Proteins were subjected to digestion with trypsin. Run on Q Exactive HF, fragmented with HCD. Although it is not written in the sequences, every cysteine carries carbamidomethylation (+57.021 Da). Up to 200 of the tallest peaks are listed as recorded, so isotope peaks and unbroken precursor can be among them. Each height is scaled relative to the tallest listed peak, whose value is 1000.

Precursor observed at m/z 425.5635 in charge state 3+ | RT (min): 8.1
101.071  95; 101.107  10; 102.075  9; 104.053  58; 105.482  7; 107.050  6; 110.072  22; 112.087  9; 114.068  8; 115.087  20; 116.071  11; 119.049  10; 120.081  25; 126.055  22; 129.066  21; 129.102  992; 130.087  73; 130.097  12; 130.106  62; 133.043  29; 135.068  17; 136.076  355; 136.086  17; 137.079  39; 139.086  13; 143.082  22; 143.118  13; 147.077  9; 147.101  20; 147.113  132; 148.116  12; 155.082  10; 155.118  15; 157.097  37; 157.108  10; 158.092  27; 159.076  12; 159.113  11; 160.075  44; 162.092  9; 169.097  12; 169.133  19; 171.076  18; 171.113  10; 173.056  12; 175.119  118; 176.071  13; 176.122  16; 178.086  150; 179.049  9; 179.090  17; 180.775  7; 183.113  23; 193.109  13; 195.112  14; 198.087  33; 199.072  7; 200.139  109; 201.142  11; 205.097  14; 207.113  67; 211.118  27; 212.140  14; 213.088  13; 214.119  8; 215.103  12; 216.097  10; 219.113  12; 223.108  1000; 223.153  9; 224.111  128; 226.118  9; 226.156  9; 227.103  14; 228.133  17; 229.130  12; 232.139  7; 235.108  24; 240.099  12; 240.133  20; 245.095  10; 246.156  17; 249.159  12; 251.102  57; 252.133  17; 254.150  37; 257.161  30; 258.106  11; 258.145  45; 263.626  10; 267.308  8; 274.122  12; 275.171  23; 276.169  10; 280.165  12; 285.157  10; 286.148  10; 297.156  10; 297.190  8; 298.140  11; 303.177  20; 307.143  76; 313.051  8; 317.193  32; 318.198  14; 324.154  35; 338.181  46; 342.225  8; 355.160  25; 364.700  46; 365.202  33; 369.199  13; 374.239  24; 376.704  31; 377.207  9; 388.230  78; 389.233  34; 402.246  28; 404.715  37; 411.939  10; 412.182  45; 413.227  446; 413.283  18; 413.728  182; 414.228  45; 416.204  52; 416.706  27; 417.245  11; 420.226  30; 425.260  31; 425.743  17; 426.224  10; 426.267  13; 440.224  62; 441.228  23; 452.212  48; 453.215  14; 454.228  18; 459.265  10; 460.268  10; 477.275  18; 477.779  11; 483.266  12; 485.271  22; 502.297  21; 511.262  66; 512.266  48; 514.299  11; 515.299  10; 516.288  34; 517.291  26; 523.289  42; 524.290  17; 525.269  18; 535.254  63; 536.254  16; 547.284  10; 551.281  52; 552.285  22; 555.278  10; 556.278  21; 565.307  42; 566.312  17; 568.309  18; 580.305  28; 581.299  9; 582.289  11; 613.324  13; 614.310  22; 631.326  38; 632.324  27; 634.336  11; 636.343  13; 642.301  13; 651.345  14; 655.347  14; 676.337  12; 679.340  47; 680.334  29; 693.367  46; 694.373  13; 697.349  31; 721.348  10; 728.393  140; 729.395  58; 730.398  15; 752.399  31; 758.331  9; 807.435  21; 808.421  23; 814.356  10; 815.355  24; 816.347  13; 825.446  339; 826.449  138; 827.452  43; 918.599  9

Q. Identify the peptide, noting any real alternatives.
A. SYAKPPEQVQK, 0.99

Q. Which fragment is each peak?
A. 147.113 [y1]; 275.171 [y2]; 374.239 [y3]; 502.297 [y4]; 728.393 [y6]; 364.700 [y6^2+]; 825.446 [y7]; 413.227 [y7^2+]; 477.275 [y8^2+]; 251.102 [b2]; 547.284 [b5]; 129.102 [y1-H2O]; 130.087 [y1-NH3]; 257.161 [y2-H2O]; 258.145 [y2-NH3]; 485.271 [y4-NH3]; 613.324 [y5-H2O]; 614.310 [y5-NH3]; 807.435 [y7-H2O]; 808.421 [y7-NH3]; 404.715 [y7-NH3^2+]; 556.278 [b10-NH3^2+]; 223.108 [a2]; 195.112 [int. PP]; 200.139 [int. AK]; 207.113 [int. YA-CO]; 226.156 [int. KP]; 227.103 [int. PE]; 228.133 [int. QV]; 235.108 [int. YA]; 240.099 [int. EQ-H2O]; 258.106 [int. EQ]; 297.190 [int. AKP]; 324.154 [int. PPE]; 355.160 [int. PEQ]; 452.212 [int. PPEQ]; 454.228 [int. PEQV]; 551.281 [int. PPEQV]; 582.289 [int. PEQVQ]; 679.340 [int. PPEQVQ]; 101.071 [Imm-Q]; 101.107 [Imm-K]; 136.076 [Imm-Y]; 102.075 [Imm-Q iso1]; 130.106 [y1-H2O iso1]; 137.079 [Imm-Y iso1]; 148.116 [y1 iso1]; 201.142 [int. AK iso1]; 224.111 [a2 iso1]; 365.202 [y6^2+ iso1]; 413.728 [y7^2+ iso1]; 414.228 [y7^2+ iso2]; 453.215 [int. PPEQ iso1]; 477.779 [y8^2+ iso1]; 552.285 [int. PPEQV iso1]; 729.395 [y6 iso1]; 730.398 [y6 iso2]; 826.449 [y7 iso1]; 827.452 [y7 iso2]
Probably co-isolated: ARPDAMDGAAAAR, 3+, precursor 424.88. Ions: 175.119 [y1]; 246.156 [y2]; 317.193 [y3]; 388.230 [y4]; 440.224 [b4]; 459.265 [y5]; 511.262 [b5]; 516.288 [y6]; 642.301 [b6]; 814.356 [b8]